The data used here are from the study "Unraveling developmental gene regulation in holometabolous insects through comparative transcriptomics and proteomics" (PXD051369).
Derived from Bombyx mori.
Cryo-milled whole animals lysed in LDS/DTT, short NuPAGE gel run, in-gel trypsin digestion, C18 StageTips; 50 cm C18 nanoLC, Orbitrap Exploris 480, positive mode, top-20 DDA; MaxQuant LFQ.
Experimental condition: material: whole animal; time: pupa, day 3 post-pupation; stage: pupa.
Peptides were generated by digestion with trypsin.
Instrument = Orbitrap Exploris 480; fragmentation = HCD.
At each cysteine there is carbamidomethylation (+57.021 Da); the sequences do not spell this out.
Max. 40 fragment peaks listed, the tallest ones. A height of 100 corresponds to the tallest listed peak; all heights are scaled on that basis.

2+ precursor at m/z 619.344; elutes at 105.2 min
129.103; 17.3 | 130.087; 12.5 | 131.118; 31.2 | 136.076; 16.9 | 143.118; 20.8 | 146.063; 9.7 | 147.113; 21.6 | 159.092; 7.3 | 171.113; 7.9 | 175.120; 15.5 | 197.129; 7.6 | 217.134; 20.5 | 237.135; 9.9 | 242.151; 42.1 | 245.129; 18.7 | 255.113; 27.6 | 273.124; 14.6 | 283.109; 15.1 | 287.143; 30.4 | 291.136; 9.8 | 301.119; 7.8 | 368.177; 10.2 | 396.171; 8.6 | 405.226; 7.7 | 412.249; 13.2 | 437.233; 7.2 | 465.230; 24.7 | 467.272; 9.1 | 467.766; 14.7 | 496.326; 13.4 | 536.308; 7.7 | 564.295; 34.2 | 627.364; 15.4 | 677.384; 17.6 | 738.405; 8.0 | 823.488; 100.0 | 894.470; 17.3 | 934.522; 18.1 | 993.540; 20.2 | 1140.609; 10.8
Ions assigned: [(147.113, "y1 +K"), (496.326, "y4 +HVL"), (627.364, "y5 +M"), (823.488, "y7 +PV"), (412.249, "y7++"), (287.143, "b2 +(+42.01)-ML"), (129.103, "y1-H2O"), (130.087, "y1-NH3"), (934.522, "y8-NH3"), (467.766, "y8-NH3++"), (146.063, "a1"), (368.177, "int(VMH)"), (465.230, "int(PVMH)"), (564.295, "int(PVMHV)"), (677.384, "int(PVMHVL)")]
Call: (+42.01)-MLQPVMHVLK (confidence 0.99)
Chemical formula: C56H96N14O13S2
Monoisotopic mass: 1236.6723 Da
Cleavages seen: 5 of 9
From protein: Uncharacterized protein (A0A8R2AKM8)
Order taken from the database: M1-L2, P4-V5, H7-L9